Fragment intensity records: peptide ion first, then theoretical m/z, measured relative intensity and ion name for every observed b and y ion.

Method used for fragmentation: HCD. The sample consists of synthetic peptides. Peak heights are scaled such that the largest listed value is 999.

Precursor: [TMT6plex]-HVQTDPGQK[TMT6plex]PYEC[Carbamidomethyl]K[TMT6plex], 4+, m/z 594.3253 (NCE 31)
268.657 [12] [y2++]
297.682 [187] [b3++]
348.206 [44] [b4++]
367.229 [106] [b1+]
376.276 [56] [y1+]
405.719 [343] [b5++]
428.246 [12] [y6+++]
454.245 [12] [b6++]
463.236 [94] [y5++]
466.298 [119] [b2+]
482.756 [19] [b7++]
483.945 [50] [b9+++]
516.296 [19] [b10+++]
522.290 [293] [y9+++]
536.306 [81] [y2+]
546.785 [12] [b8++]
570.651 [12] [b11+++]
594.315 [999] [y11+++]
641.865 [100] [y6++]
665.349 [56] [y3+]
695.404 [25] [b4+]
705.894 [56] [y7++]
725.414 [106] [b9++]
734.405 [131] [y8++]
782.932 [624] [y9++]
810.431 [244] [b5+]
828.412 [31] [y4+]
840.445 [69] [y10++]
890.969 [81] [y11++]
925.465 [181] [y5+]

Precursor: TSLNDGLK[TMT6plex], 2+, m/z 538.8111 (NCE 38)
189.087 [220] [b2+]
302.171 [20] [b3+]
376.276 [999] [y1+]
416.214 [10] [b4+]
489.360 [310] [y2+]
531.241 [10] [b5+]
546.381 [849] [y3+]
661.408 [420] [y4+]
775.451 [400] [y5+]
888.535 [40] [y6+]

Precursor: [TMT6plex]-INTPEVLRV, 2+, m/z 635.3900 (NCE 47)
118.086 [20] [y1+]
274.187 [160] [y2+]
343.254 [569] [b1+]
387.271 [460] [y3+]
457.297 [649] [b2+]
486.340 [240] [y4+]
558.345 [999] [b3+]
576.851 [20] [b8++]
615.382 [30] [y5+]
655.398 [20] [b4+]
712.435 [190] [y6+]
784.440 [839] [b5+]
813.483 [30] [y7+]
883.509 [150] [b6+]
927.526 [100] [y8+]

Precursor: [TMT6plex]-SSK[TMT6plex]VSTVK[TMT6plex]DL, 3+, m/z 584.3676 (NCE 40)
247.129 [55] [y2+]
317.202 [638] [b1+]
381.250 [916] [b3++]
404.234 [305] [b2+]
430.784 [638] [b4++]
474.300 [749] [b5++]
524.824 [999] [b6++]
574.358 [888] [b7++]
604.387 [916] [y3+]
674.434 [638] [y8++]
703.455 [555] [y4+]
717.950 [333] [y9++]
804.503 [333] [y5+]
860.561 [111] [b4+]
891.535 [694] [y6+]
947.593 [83] [b5+]
990.603 [388] [y7+]
1048.640 [139] [b6+]
1147.709 [139] [b7+]

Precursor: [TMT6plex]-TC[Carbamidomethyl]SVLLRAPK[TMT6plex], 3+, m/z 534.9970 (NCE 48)
237.168 [100] [y2++]
331.218 [230] [b1+]
350.737 [50] [y4++]
376.276 [719] [y1+]
407.279 [30] [y5++]
473.328 [999] [y2+]
491.249 [310] [b2+]
513.355 [30] [y7++]
530.313 [110] [b7++]
544.366 [270] [y3+]
578.281 [719] [b3+]
636.887 [50] [y9++]
677.349 [579] [b4+]
790.433 [290] [b5+]
903.517 [70] [b6+]

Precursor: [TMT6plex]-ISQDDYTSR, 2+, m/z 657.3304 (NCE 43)
175.119 [569] [y1+]
262.151 [150] [y2+]
343.254 [519] [b1+]
363.199 [110] [y3+]
430.286 [220] [b2+]
526.262 [999] [y4+]
558.345 [130] [b3+]
641.289 [480] [y5+]
673.372 [370] [b4+]
756.316 [70] [y6+]
788.399 [979] [b5+]
884.374 [40] [y7+]
951.462 [110] [b6+]
971.406 [310] [y8+]